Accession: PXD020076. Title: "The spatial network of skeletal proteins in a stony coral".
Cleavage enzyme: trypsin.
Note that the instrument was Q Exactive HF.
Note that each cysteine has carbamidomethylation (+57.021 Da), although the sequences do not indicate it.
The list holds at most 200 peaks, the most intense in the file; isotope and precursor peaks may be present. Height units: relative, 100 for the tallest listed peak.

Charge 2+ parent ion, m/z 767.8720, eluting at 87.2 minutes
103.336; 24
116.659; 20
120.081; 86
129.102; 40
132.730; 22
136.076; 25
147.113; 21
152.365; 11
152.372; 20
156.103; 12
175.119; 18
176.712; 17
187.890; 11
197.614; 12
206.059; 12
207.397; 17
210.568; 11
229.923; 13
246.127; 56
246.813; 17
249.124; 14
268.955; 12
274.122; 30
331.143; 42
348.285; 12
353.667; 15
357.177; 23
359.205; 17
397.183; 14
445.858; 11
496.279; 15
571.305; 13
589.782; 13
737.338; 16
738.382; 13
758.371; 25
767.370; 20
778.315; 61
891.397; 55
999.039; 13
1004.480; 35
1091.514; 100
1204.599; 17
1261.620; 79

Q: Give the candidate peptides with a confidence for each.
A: CIGLSILGSCDSPR
How sure: 99%

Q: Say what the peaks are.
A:
mz,ion
175.12,y1+
359.21,y3+
778.32,y7+
891.40,y8+
1004.48,y9+
1091.51,y10+
1204.60,y11+
1261.62,y12+
274.12,b2+
331.14,b3+
246.13,a2+

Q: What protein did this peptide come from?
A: Metalloendopeptidase (nas-14, A0A2B4SJS0), residues 284 to 297.

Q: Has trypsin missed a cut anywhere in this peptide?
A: No.